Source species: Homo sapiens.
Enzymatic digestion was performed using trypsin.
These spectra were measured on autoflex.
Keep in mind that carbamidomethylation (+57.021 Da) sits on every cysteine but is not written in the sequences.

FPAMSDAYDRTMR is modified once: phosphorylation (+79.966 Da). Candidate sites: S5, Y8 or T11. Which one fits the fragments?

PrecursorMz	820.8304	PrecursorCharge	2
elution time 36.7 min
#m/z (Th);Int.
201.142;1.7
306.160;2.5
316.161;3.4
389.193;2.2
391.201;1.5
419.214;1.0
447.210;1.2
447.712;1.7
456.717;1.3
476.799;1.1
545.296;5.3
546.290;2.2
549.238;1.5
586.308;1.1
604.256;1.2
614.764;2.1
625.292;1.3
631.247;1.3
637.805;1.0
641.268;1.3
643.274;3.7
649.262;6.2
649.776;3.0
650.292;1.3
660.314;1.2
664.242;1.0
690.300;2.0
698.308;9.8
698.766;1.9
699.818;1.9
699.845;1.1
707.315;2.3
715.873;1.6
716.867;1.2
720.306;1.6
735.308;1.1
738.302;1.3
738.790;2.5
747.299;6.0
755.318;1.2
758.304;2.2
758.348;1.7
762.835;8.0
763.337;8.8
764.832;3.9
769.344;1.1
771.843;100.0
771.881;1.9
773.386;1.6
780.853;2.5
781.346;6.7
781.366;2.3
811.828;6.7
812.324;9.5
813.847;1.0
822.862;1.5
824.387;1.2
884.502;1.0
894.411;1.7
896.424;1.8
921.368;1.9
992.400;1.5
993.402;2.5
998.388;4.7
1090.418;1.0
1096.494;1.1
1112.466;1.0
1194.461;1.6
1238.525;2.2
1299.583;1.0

Compatible with y(4) at 643.274, y(5) at 758.304 and b(9) at 998.388: T11. Not compatible: Y8. The signal assigned to y(4) at 643.274, b(6) at 649.262 and b(9) at 998.388 is compatible with T11 and not with S5. It sits on T11: FPAMSDAYDRT[+79.9663]MR.

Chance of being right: 99%
Annotation:
y(2): 306.160
y(4): 643.274
y(5): 758.304
y(6): 921.368
y(7): 992.400
y(9): 1194.461
y(11) 2+: 698.766
y(12) 2+: 747.299
b(3): 316.161
b(4): 447.210
b(6): 649.262
b(7): 720.306
b(9): 998.388
y(3)-H3PO4: 389.193
y(4)-H3PO4: 545.296
y(5)-H3PO4: 660.314
y(7)-H3PO4: 894.411
y(7)-H3PO4 2+: 447.712
y(8)-NH3: 1090.418
y(9)-H3PO4: 1096.494
y(11)-H3PO4 2+: 649.776
y(12)-H3PO4 2+: 698.308
y(12)-H2O 2+: 738.302
y(12)-NH3 2+: 738.790
b(6)-H2O: 631.247
a(4): 419.214
prec-H3PO4 2+: 771.843
prec-H2O 2+: 811.828
prec-NH3 2+: 812.324